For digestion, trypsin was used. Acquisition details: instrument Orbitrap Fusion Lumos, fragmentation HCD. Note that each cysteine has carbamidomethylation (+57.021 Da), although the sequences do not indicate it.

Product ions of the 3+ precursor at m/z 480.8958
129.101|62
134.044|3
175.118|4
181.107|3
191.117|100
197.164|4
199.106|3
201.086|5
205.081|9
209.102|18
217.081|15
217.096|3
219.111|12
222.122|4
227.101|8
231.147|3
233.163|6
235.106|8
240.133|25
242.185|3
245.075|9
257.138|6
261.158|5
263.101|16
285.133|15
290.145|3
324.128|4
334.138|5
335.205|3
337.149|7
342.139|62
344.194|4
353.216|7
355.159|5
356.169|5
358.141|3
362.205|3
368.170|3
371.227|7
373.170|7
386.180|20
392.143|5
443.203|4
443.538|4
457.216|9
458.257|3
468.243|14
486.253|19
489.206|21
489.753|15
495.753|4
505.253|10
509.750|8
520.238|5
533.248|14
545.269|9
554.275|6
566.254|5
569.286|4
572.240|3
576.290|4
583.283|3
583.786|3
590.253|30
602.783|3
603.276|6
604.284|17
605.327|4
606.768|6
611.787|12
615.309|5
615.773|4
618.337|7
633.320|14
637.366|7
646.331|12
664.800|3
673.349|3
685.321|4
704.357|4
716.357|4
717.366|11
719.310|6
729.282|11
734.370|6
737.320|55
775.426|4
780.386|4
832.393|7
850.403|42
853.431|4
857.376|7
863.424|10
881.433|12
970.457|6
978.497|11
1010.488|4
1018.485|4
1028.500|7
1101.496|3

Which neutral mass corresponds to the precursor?
A neutral mass of 1439.666 Da follows from (m/z − 1.00728) × 3.

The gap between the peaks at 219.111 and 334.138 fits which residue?
The distance between the peaks is 115.027, which fits the residue mass of aspartate (D), 115.027.

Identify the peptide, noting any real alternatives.
AFDEKLFTFHAD - 0.99

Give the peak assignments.
134.044: y1, 205.081: y2, 342.139: y3, 489.206: y4, 590.253: y5, 737.320: y6, 850.403: y7, 978.497: y8, 489.753: y8++, 554.275: y9++, 611.787: y10++, 685.321: y11++, 457.216: y11+++, 219.111: b2, 334.138: b3, 704.357: b6, 324.128: y3-H2O, 572.240: y5-H2O, 719.310: y6-H2O, 832.393: y7-H2O, 545.269: y9-H2O++, 602.783: y10-H2O++, 603.276: y10-NH3++, 191.117: a2, 181.107: internal-HA-CO, 209.102: internal-HA, 217.081: internal-DE-CO, 233.163: internal-LF-CO, 235.106: internal-FD-CO, 242.185: internal-KL, 245.075: internal-DE, 257.138: internal-FH-CO, 261.158: internal-LF, 263.101: internal-FD, 285.133: internal-FH, 344.194: internal-LFT-H2O, 353.216: internal-EKL-H2O, 355.159: internal-DEK-H2O, 356.169: internal-FHA, 362.205: internal-LFT, 368.170: internal-TFH-H2O, 371.227: internal-EKL, 373.170: internal-DEK, 386.180: internal-TFH, 392.143: internal-FDE, 486.253: internal-DEKL, 520.238: internal-FDEK, 533.248: internal-FTFH